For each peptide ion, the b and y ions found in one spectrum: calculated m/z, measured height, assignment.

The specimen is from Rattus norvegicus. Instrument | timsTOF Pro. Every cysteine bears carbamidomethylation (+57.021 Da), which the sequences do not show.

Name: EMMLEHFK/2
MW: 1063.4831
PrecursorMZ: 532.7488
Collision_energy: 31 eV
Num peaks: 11
261.090 50 b(2)
294.181 43 y(2)
392.131 16 b(3)
431.240 35 y(3)
560.283 92 y(4)
634.258 25 b(5)
673.367 100 y(5)
771.316 24 b(6)
804.407 74 y(6)
918.385 15 b(7)
935.448 22 y(7)

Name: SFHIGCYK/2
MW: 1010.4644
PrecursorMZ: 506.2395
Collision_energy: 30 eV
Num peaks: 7
372.167 74 b(3)
527.228 67 y(4)
542.272 33 b(5)
640.312 77 y(5)
702.303 100 b(6)
777.371 63 y(6)
924.440 61 y(7)

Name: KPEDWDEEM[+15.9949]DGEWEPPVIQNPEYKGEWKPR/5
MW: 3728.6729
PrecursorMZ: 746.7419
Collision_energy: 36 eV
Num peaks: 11
400.267 89 y(3)
470.225 70 b(4)
515.212 100 b(8)(2+)
586.346 49 y(4)
656.304 49 b(5)
715.389 52 y(5)
771.331 64 b(6)
772.410 39 y(6)
900.373 59 b(7)
920.989 70 y(15)(2+)
1029.416 64 b(8)

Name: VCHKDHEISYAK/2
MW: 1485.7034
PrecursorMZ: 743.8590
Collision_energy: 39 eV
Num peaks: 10
260.106 100 b(2)
381.213 62 y(3)
397.165 90 b(3)
640.287 90 b(5)
710.372 85 y(6)
777.346 82 b(6)
847.431 47 y(7)
1019.473 66 b(8)
1106.505 51 b(9)
1340.605 13 b(11)